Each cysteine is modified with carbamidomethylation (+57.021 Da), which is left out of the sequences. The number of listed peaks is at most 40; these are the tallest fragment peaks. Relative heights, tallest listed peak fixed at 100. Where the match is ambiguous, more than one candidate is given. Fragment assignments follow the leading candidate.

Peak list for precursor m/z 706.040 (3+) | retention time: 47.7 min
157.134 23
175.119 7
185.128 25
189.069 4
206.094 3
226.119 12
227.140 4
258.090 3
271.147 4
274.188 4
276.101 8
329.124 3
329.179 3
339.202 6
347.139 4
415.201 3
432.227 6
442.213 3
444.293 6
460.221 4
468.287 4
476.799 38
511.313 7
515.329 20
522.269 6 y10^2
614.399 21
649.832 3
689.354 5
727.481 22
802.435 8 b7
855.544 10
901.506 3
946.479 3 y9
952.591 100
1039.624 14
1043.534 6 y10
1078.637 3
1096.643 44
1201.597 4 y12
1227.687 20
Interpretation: MKLPQFGISAPGSDVDINVK - uncertain, 60%; alternatively another sequence or form - uncertain, 40%
Neutral mass: 2115.098 Da
Further peaks fit a co-eluting peptide: ALMGSPQLVAAVVR, charge 2, m/z 706.41; its peaks: 175.119: y1 | 185.128: b2 | 274.188: y2 | 444.293: y4 | 460.221: b5 | 515.329: y5 | 614.399: y6 | 727.481: y7 | 952.591: y9 | 1039.624: y10 | 1096.643: y11 | 1227.687: y12

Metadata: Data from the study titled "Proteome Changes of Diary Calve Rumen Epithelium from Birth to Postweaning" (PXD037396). Taxon: Bos taurus. Recorded for this sample: strain: Holstein; material: rumen epithelium. Proteins were subjected to digestion with trypsin. These are HCD spectra acquired on Q Exactive HF.